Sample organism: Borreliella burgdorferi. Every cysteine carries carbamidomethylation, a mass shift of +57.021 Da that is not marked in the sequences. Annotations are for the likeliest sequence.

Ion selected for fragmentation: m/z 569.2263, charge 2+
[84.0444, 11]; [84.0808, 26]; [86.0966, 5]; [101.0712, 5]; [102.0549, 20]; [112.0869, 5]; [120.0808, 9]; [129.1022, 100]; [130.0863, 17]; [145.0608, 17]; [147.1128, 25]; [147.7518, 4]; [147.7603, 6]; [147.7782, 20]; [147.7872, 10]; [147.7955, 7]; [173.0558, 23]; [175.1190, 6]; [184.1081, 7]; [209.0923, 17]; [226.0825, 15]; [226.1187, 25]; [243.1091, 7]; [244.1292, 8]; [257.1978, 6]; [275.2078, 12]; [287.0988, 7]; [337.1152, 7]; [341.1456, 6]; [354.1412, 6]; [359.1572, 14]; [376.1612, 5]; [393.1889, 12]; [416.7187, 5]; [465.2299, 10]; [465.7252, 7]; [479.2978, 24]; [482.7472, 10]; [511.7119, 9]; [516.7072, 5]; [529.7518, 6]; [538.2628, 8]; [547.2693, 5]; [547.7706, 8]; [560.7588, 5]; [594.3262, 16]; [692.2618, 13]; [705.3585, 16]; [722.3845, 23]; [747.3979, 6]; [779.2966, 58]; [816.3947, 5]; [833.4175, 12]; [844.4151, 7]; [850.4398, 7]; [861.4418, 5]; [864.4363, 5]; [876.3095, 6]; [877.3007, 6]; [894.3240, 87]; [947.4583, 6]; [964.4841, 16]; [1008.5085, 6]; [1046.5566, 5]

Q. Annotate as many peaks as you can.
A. 465.23 is y4; 779.30 is y6 +FS[Phospho]; 894.32 is y7 +N[Deamidated]; 511.71 is y8++ +K; 244.13 is b2 +N[Deamidated]K; 359.16 is b3 +N[Deamidated]; 337.12 is b5++ +FS[Phospho]; 876.31 is y7-H2O; 877.30 is y7-NH3; 226.12 is b2-H2O; 341.15 is b3-H2O; 84.08 is Imm-K-NH3; 86.10 is Imm-L/I; 120.08 is Imm-F

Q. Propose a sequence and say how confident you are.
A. {"N[Deamidated]KN[Deamidated]FS[Phospho]FIN[Deamidated]A": "very likely, 95%"}

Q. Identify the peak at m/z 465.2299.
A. The peak at m/z 465.2299 is assigned to y4, which represents the last 4 residues (FINA), charge 1+.

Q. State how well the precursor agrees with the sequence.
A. Theoretical m/z = 569.2286, thus error = -4.1 ppm.

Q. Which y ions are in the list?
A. y4, y6, y7 and y8.

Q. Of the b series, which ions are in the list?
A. b2, b3 and b5.